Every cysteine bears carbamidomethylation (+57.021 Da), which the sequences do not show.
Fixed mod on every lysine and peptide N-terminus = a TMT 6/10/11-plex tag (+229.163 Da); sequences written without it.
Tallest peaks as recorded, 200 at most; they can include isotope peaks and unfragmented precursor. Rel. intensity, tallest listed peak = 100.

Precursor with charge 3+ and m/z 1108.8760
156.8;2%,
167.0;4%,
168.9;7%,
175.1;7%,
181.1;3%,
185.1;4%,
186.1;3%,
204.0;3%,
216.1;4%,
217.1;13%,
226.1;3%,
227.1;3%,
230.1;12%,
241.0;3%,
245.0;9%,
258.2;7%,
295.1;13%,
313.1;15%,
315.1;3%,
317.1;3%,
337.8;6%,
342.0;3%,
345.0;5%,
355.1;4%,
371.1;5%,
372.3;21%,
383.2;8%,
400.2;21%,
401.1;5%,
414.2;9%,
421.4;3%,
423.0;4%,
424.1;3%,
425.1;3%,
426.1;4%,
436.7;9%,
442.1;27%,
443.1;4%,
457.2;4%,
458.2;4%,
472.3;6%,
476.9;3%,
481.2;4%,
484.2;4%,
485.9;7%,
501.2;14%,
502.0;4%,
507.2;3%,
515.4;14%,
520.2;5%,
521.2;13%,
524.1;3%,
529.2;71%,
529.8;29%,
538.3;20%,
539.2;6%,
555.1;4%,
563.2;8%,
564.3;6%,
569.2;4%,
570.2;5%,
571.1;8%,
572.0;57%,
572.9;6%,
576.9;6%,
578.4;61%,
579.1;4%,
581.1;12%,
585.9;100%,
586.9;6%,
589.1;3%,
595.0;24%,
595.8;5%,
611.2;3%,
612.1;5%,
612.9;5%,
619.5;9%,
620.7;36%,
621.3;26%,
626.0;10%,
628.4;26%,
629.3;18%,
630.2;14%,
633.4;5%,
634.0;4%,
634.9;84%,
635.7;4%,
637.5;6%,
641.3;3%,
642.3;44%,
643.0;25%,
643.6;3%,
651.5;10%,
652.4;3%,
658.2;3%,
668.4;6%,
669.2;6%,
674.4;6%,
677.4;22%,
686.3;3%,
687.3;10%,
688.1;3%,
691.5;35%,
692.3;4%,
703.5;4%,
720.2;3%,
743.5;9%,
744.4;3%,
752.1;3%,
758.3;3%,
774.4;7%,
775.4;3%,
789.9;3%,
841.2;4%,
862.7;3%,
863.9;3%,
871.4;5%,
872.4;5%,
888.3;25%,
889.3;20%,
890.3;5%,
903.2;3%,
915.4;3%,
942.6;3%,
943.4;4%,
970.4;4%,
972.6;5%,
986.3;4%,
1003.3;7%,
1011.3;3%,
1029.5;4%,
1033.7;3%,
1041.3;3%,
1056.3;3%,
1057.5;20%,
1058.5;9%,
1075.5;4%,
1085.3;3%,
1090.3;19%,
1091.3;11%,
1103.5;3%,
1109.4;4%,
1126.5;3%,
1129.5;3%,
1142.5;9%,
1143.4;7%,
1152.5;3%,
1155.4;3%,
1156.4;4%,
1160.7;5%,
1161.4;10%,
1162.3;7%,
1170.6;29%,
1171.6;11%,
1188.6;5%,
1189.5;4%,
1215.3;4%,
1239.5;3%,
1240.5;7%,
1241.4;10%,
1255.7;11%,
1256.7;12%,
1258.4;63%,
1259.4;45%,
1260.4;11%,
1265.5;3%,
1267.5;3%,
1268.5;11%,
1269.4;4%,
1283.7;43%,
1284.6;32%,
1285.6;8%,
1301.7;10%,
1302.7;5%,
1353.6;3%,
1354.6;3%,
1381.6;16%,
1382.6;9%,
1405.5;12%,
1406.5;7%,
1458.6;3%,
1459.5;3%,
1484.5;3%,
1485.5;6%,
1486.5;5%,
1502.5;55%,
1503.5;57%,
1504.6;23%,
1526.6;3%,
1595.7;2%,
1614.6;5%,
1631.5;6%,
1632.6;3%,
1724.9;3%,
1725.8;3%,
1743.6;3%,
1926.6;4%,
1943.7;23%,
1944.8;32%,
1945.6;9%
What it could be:
#1 SKS[Phospho]EANLIPSQEPFPASDNSGETPQR, probability 85%
#2 S[Phospho]KSEANLIPSQEPFPASDNSGETPQR, probability 10%
Too few site-determining ions to place the modification firmly.
Elemental formula: C133[13C]8H225N36[15N]2O52P
Explained intensity: 50%
Backbone bonds with an ion: 19 of 25
Source protein: Acetyl-CoA carboxylase 2 (ACACB, O00763)
Location: 35-60
Organism: Homo sapiens
Precursor neutral mass: 3323.606 Da
Residues the ladder does not order: S3-E4, P9-Q11, N19-S20, G21-E22, P24-Q25
Assignments under the best match:
  175.1 y1
  317.1 b1
  372.3 b3-H3PO4++
  400.2 y3
  401.1 y3 M+1
  436.7 b4-H3PO4++
  472.3 b5-H3PO4++
  501.2 y4
  502.0 y4 M+1
  521.2 b5++
  529.2 b6-H3PO4++
  578.4 b6++
  581.1 y11++
  585.9 b7-H3PO4++
  634.9 b7++
  642.3 b8-H3PO4++
  669.2 y6-H2O
  674.4 b2
  687.3 y6
  688.1 y6 M+1
  691.5 b8++
  872.4 b4-H3PO4
  888.3 y8
  943.4 b5-H3PO4
  970.4 b4
  1003.3 y9
  1041.3 b5
  1057.5 b6-H3PO4
  1058.5 b6-H3PO4 M+1
  1090.3 y10
  1091.3 y10 M+1
  1142.5 y21++
  1155.4 b6
  1161.4 y11 or b17++
  1170.6 b7-H3PO4
  1171.6 b7-H3PO4 M+1
  1241.4 y12-NH3
  1258.4 y12
  1259.4 y12 M+1
  1268.5 b7
  1269.4 b7 M+1
  1283.7 b8-H3PO4
  1284.6 b8-H3PO4 M+1
  1381.6 b8
  1382.6 b8 M+1
  1405.5 y13
  1406.5 y13 M+1
  1502.5 y14
  1526.6 b25-H3PO4++
  1595.7 b11-H3PO4
  1631.5 y15
  1632.6 y15 M+1
  1724.9 b12-H3PO4
  1725.8 b12-H3PO4 M+1
  1943.7 y18
  1944.8 y18 M+1

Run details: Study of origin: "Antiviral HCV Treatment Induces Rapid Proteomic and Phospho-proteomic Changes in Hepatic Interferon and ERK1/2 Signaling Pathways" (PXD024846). In terms of species, the sample is from Homo sapiens. Mass spectrometer: Orbitrap Fusion. Low-resolution MS/MS; allow 0.5 m/z on fragment masses.